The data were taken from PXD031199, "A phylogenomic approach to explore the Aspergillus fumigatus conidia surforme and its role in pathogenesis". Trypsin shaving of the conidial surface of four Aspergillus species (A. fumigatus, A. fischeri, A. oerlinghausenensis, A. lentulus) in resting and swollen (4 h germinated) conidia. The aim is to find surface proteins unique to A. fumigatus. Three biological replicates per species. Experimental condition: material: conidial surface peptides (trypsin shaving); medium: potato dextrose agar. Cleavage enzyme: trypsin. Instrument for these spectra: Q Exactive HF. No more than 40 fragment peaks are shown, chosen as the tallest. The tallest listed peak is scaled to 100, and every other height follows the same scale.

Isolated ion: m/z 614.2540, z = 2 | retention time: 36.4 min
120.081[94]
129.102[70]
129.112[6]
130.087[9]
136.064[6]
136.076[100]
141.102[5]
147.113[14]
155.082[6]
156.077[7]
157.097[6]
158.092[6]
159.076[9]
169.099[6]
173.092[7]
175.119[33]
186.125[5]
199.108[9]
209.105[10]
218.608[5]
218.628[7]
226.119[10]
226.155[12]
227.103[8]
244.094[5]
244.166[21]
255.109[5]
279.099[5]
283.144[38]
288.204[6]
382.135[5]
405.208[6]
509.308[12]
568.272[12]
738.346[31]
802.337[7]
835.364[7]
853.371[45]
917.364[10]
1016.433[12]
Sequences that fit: {"FYDSM[Oxidation]YTER": "firm"}
Mods: oxidation on M5; Formula: C54H74N12O19S; Calculated monoisotopic mass: 1226.4914 Da; Explained intensity: 55%; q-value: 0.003; Measured neutral mass: 1226.493 Da
Annotation: 175.119 y1 | 405.208 y3 | 568.272 y4 | 802.337 y6 | 917.364 y7 | 158.092 y1-NH3 | 853.371 y7-CH4SO | 1016.433 y8-CH4SO | 283.144 a2 | 279.099 internal YD | 120.081 imm(F) | 129.112 imm(R) | 136.076 imm(Y)